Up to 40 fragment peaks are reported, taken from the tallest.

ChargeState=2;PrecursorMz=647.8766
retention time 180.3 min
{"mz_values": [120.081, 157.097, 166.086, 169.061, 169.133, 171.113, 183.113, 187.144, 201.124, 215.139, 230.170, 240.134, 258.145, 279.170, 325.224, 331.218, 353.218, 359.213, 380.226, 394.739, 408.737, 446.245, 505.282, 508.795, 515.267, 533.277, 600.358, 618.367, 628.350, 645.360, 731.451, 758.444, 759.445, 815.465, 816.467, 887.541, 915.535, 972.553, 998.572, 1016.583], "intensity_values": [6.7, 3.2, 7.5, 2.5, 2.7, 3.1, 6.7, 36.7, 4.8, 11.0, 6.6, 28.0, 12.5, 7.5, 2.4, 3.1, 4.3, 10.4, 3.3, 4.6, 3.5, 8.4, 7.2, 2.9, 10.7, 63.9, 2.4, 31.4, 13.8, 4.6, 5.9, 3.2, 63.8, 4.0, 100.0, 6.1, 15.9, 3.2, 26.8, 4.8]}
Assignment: [+229.1629]-ESSIIGVTLF
ID confidence: 99%
Next best: none
Modifications: a TMT 6/10/11-plex tag on the N-terminus; Intensity explained: 86%; Bonds covered: 8 of 9; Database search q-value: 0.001; Protein: Quinone oxidoreductase (CRYZ, Q08257); Protein positions: 263-272; Organism: Homo sapiens; Specificity: one end was not made by the enzyme
Annotated peaks:
816.467,b6
533.277,b3
759.445,b5
187.144,internal TL-CO
240.134,internal GVT-H2O
998.572,b8-H2O
915.535,b7
628.350,b4-H2O
258.145,internal GVT
215.139,internal TL
515.267,b3-H2O
359.213,b1
446.245,b2
166.086,y1
279.170,y2
505.282,a3
183.113,internal SI-H2O
120.081,immonium F
230.170,tag ion
887.541,a7
731.451,a5
201.124,internal SI
1016.583,b8
157.097,internal GV
331.218,a1
171.113,internal IG

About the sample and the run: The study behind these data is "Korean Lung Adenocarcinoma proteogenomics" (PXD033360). Taxonomy: Homo sapiens. The sample: material: lung tissue; clinical group: never-smoker lung adenocarcinoma without EGFR or ALK alteration; extract: tryptic peptides, high-pH reversed-phase fraction, global proteome; fraction: 1. Proteins were proteolysed with trypsin. The spectra come from Q Exactive, and fragmentation was by HCD.